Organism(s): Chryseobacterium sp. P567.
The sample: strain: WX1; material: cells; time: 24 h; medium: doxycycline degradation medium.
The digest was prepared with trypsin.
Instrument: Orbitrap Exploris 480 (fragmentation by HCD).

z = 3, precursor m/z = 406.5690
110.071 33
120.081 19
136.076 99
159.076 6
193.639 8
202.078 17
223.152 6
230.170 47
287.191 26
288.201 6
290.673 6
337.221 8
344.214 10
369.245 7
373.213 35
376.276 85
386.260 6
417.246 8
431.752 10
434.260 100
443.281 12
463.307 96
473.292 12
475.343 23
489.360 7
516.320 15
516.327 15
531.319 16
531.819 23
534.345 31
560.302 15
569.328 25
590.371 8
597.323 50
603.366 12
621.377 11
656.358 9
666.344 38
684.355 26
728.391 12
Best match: [TMT6plex]-GFYSASK[TMT6plex] (high, 99%)
Elemental formula: C51[13C]8H90N10[15N]2O15 | Calculated monoisotopic mass: 1216.6858 Da | Precursor error: -0.5 ppm | Matched intensity: 69% | Residues whose order the peaks leave open: none
Fragment assignments:
110.071 33 ?
120.081 19 Imm-F
136.076 99 Imm-Y
159.076 6 int(SA)
193.639 8 ?
202.078 17 ?
223.152 6 y2-H2O++
230.170 47 intact tag
287.191 26 b1
288.201 6 ?
290.673 6 ?
337.221 8 ?
344.214 10 ?
369.245 7 ?
373.213 35 ?
376.276 85 y1
386.260 6 ?
417.246 8 ?
431.752 10 ?
434.260 100 b2
443.281 12 ?
463.307 96 y2
473.292 12 ?
475.343 23 ?
489.360 7 ?
516.320 15 ?
516.327 15 ?
531.319 16 ?
531.819 23 ?
534.345 31 y3
560.302 15 ?
569.328 25 a3
590.371 8 ?
597.323 50 b3
603.366 12 y4-H2O
621.377 11 y4
656.358 9 a4
666.344 38 b4-H2O
684.355 26 b4
728.391 12 ?